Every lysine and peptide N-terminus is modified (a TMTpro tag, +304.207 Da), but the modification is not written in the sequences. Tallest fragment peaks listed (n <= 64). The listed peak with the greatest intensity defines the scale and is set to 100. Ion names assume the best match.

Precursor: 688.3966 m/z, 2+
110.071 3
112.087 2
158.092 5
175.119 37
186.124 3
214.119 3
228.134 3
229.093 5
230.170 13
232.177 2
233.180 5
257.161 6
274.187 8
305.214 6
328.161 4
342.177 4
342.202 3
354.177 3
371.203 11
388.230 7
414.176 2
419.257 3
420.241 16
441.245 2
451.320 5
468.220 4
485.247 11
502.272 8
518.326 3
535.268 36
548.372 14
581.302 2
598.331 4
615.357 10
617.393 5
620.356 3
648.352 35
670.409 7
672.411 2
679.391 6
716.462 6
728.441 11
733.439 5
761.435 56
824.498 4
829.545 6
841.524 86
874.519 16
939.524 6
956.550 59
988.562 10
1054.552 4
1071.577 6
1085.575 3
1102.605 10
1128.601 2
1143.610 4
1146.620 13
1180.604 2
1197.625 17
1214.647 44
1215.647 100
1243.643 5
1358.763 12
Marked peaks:
| m/z | ion |
|---|---|
| 175.12 | y1 +R |
| 274.19 | y2 +V |
| 388.23 | y3 +N |
| 502.27 | y4 +N |
| 615.36 | y5 +L |
| 728.44 | y6 +L |
| 841.52 | y7 +L |
| 956.55 | y8 +D |
| 420.24 | b1 +D |
| 535.27 | b2 +D |
| 648.35 | b3 +L |
| 761.44 | b4 +L |
| 874.52 | b5 +L |
| 988.56 | b6 +N |
| 1102.61 | b7 +N |
| 158.09 | y1-17 |
| 257.16 | y2-17 |
| 371.20 | y3-17 |
| 485.25 | y4-17 |
| 598.33 | y5-17 |
| 824.50 | y7-17 |
| 939.52 | y8-17 |
| 1085.58 | b7-17 |
| 620.36 | a3 |
| 733.44 | a4 |
| 679.39 | parent-18(2+) |
| 186.12 | int NV-28 |
| 214.12 | int NV |
| 228.13 | int LN |
| 229.09 | int NN |
| 328.16 | int NNV |
| 342.18 | int LNN |
| 342.20 | int DLL |
| 441.25 | int LNNV |
| 112.09 | R-17 immonium |
| 305.21 | tag ion |
Leading candidate: DDLLLNNVR
Match confidence: high
PTMs: only the fixed ones; Molecular formula: C53[13C]7H103N15[15N]2O19; Calculated monoisotopic mass: 1374.7792 Da; Mass error: -0.4 ppm; Intensity explained: 63%; Bond coverage: 8 of 8; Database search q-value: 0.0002; Species: Mus musculus; Residues the ladder does not order: none

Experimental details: The sample under study is from Mus musculus. The peptides result from digestion with trypsin. The instrument used was Orbitrap Fusion Lumos.